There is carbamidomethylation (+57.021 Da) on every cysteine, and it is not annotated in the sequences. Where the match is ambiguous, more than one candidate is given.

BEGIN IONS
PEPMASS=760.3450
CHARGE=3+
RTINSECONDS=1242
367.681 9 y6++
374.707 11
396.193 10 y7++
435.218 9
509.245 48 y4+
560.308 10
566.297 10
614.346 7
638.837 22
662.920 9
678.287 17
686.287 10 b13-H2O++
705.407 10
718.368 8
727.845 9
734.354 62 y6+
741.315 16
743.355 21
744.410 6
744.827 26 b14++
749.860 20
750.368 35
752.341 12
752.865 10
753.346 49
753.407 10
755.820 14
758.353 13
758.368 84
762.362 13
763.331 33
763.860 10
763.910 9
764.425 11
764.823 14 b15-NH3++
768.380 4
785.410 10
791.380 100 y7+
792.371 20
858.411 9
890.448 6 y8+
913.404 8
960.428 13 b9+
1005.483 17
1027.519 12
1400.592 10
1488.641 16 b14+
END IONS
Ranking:
* KQEEGTSAEEDANVGPQPQQH 0.90
Modified residues: none
Molecular formula: C92H143N29O39
Calculated monoisotopic mass: 2278.0098 Da
Error: +1.5 ppm
Cleavages seen: 5 of 20
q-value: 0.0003
Neutral mass: 2278.013 Da
Stretches of unproven order: K1-E9, E10-N13, P16-Q17, P18-H21

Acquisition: The sample originates from Arabidopsis thaliana. Sample conditions: extract: IgG bead affinity purification, in-gel tryptic digest. Protease for the digest: trypsin. The mass spectrometer was maXis.